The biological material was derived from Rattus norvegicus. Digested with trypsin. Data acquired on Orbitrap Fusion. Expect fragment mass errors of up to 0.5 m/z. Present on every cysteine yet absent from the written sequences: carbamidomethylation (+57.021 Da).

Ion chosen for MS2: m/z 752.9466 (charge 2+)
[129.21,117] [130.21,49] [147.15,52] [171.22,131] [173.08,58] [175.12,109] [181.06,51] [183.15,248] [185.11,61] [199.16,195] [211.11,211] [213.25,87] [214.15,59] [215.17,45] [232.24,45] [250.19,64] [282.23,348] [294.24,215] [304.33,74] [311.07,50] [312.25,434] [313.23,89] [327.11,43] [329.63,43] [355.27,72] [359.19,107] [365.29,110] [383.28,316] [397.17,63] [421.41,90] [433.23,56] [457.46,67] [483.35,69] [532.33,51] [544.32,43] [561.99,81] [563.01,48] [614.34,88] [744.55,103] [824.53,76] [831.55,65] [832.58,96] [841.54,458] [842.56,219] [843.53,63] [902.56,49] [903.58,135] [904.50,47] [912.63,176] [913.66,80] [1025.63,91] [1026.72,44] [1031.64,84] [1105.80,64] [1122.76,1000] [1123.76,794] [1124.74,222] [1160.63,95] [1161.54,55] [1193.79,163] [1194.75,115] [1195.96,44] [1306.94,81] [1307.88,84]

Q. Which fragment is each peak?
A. 175.12 y1; 359.19 y3; 544.32 y5; 841.54 y8; 421.41 y8++; 912.63 y9; 1025.63 y10; 1122.76 y11; 561.99 y11++; 1193.79 y12; 1306.94 y13; 199.16 b2; 312.25 b3; 383.28 b4; 824.53 y8-NH3; 1105.80 y11-NH3; 181.06 b2-H2O; 294.24 b3-H2O; 365.29 b4-H2O; 831.55 b9-NH3; 171.22 a2; 355.27 a4; 842.56 y8 isotope; 913.66 y9 isotope; 1026.72 y10 isotope; 1123.76 y11 isotope; 1194.75 y12 isotope

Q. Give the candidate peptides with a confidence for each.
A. TPLAPLAPSLGKPSR (prob. 0.99)

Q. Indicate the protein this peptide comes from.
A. Neuron navigator 1 (Nav1, D4A5I4), residues 439 to 453 (not unique: other genes encoding it, 1).

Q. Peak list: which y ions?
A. y1, y3, y5, y8, y9, y10, y11, y12 and y13.